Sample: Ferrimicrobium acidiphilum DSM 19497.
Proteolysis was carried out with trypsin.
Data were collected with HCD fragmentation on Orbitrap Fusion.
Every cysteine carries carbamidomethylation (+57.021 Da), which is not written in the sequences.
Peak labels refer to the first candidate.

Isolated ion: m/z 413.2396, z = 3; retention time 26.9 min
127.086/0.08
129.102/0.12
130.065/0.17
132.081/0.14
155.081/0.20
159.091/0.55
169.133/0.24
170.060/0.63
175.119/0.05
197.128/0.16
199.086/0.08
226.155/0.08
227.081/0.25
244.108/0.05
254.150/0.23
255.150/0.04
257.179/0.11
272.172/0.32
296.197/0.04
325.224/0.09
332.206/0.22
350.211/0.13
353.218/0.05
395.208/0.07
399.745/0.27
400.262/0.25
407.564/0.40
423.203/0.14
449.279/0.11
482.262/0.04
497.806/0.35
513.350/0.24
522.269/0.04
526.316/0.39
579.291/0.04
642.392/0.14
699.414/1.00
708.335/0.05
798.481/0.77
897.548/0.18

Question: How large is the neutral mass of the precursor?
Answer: M = (m/z − 1.00728) × 3 = 1236.697 Da.

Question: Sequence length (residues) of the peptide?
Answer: Peptide length = 11 residues.

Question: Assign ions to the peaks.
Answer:
- 699.414: y6+
- 798.481: y7+
- 159.091: imm. W
- 407.564: parent-NH3+++
- 526.316: y10++
- 497.806: y9++
- 272.172: y2+
- 399.745: y7++
- 169.133: internal PV-CO
- 513.350: y4+
- 254.150: internal GPV
- 332.206: y9+++
- 155.081: internal GP
- 897.548: y8+
- 197.128: internal PV
- 642.392: y5+
- 350.211: y6++
- 257.179: y4++
- 449.279: y8++
- 127.086: internal GP-CO
- 226.155: internal KP
- 175.119: y1+
- 244.108: b2+
- 353.218: internal GPVV
- 482.262: internal PVVGE
- 296.197: internal PVV

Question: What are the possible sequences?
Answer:
* WGPVVGEIKPR | 99%